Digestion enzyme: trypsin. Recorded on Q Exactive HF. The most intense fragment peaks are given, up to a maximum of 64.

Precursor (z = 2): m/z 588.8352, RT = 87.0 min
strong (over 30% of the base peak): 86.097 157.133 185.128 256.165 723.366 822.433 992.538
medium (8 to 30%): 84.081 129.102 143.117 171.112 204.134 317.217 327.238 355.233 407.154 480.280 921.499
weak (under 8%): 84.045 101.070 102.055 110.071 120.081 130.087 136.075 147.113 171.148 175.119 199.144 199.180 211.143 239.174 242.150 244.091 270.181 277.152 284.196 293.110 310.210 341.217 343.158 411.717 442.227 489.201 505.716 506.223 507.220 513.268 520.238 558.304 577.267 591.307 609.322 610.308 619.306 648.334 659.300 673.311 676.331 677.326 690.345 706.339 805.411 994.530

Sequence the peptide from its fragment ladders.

Precursor at m/z 588.8352 and 2+, hence neutral mass 1175.656 Da.

y series | from C-terminus | start H2O + H+ (19.018):
y1 147.113: +128.095 = K
y2 204.134: +57.021 = G
y3 317.217: +113.083 = L/I
y4 480.280: +163.063 = Y
y5 609.322: +129.042 = E
y6 723.366: +114.044 = N
y7 822.433: +99.067 = V
y8 921.499: +99.066 = V
y9 992.538: +71.039 = A
The whole peptide (MH+) lies 184.13 above the last y ion, matching perhaps A + L/I (order unknown)

b series (read from the N-terminus; start 1.007, a proton):
b2 185.128: +184.121 = perhaps A + L/I (order unknown)
b3 256.165: +71.037 = A
b4 355.233: +99.068 = V

What the steps support is {184.121}AVVNEYLGK; they leave the rest open. L = Leu or Ile.

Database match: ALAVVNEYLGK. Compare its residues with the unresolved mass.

- AL: calculated 184.121, observed 184.121
Calculated mass 1175.655 Da; observed 1175.656 Da.

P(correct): 0.99
Fragment ions: 84.045 Imm-E-H2O | 84.081 Imm-K-NH3 | 86.097 Imm-L/I | 102.055 Imm-E | 129.102 y1-H2O | 130.087 y1-NH3 | 136.075 Imm-Y | 143.117 AV-CO internal | 147.113 y1 | 157.133 a2 | 171.112 AV internal | 171.148 VV-CO internal | 185.128 b2 | 199.144 VV internal | 204.134 y2 | 244.091 NE internal | 256.165 b3 | 270.181 AVV internal | 277.152 YL internal | 284.196 LAV internal | 293.110 EY internal | 317.217 y3 | 327.238 a4 | 343.158 VNE internal | 355.233 b4 | 407.154 NEY internal | 411.717 y7^2+ | 442.227 VVNE internal | 480.280 y4 | 506.223 VNEY internal | 520.238 NEYL internal | 591.307 y5-H2O | 609.322 y5 | 706.339 y6-NH3 | 723.366 y6 | 805.411 y7-NH3 | 822.433 y7 | 921.499 y8 | 992.538 y9